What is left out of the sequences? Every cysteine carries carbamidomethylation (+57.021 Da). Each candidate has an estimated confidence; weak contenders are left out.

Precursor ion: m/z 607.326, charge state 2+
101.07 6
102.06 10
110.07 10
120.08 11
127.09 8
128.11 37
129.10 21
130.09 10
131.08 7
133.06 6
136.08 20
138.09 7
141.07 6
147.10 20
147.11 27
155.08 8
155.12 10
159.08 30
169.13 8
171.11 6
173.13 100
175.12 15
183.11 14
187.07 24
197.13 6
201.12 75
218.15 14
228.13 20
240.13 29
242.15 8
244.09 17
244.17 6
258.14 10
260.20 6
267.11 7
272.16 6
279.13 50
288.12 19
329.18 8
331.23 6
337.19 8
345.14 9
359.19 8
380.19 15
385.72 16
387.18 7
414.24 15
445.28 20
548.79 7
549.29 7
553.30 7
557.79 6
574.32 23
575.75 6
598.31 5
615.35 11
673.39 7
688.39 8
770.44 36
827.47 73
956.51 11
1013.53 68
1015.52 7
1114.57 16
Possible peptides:
1. VTGEGPVENLAK (confidence 99%)
Matched intensity: 73%
Labelled peaks: a2 = 173.13; b2 = 201.12; y8 = 827.47; y10 = 1013.53; y7 = 770.44; internal TG = 159.08; b3-H2O = 240.13; y1 = 147.11; internal GE = 187.07; y5 = 574.32; y1-H2O = 129.10; internal NL = 228.13; y4 = 445.28; internal TGE = 288.12; internal EN = 244.09; y11 = 1114.57; y7²⁺ = 385.72; y8²⁺ = 414.24; y2 = 218.15; b2-H2O = 183.11; y9 = 956.51; immonium E = 102.06; y1-NH3 = 130.09; b3 = 258.14; internal TGEG = 345.14; a4 = 359.19; internal PV-CO = 169.13; internal GP = 155.08; internal GP-CO = 127.09; b4 = 387.18; y11-H2O²⁺ M+1 = 549.29; internal TG-CO = 131.08; y6 = 673.39; y11-H2O²⁺ = 548.79; internal TG-H2O = 141.07; y11²⁺ = 557.79; internal PV = 197.13; y3 = 331.23; precursor-H2O²⁺ = 598.31

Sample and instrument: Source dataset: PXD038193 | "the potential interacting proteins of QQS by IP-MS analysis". The sample originates from Arabidopsis thaliana. Experimental condition: material: anthers; time: flower stage 12-15; genotype: QQS overexpression (35S:QQS-GFP); extract: anti-GFP immunoprecipitation. Peptides were produced with trypsin as the protease. MS2 spectra: HCD, acquired on LTQ.